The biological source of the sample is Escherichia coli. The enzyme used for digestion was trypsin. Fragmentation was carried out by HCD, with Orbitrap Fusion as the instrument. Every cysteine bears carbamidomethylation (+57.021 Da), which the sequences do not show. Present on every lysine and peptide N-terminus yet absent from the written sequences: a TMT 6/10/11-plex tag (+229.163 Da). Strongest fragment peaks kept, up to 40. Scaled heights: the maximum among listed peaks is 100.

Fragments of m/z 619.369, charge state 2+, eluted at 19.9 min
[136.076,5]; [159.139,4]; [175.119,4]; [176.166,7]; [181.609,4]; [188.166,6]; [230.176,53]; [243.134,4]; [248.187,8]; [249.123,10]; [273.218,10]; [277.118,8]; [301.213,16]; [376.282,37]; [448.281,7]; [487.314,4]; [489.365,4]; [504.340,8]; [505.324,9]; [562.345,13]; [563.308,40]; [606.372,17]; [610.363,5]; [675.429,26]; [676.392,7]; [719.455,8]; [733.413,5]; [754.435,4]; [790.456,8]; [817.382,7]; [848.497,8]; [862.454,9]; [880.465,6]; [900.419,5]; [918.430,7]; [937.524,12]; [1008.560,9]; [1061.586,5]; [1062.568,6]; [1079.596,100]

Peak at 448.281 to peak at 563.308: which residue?
Between the peaks lies a gap of 115.027, matching aspartate (D), for which the residue mass is 115.027.

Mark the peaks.
y1 +K 376.282
y2 +E 505.324
y3 +G 562.345
y4 +L 675.429
y5 +D 790.456
y6 +F 937.524
b1 +A 301.213
b2 +F 448.281
b3 +D 563.308
b4 +L 676.392
b5 +G 733.413
b6 +E 862.454
y2-H2O 487.314
a1 273.218
p-H2O^2+ 610.363

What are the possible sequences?
- AFDLGEK (high)

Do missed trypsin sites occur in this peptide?
None.

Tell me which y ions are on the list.
y1, y2, y3, y4, y5 and y6.

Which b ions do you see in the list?
b1, b2, b3, b4, b5 and b6.

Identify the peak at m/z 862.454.
Peak m/z 862.454 -> b6: the first 6 residues (AFDLGE), charge 1+.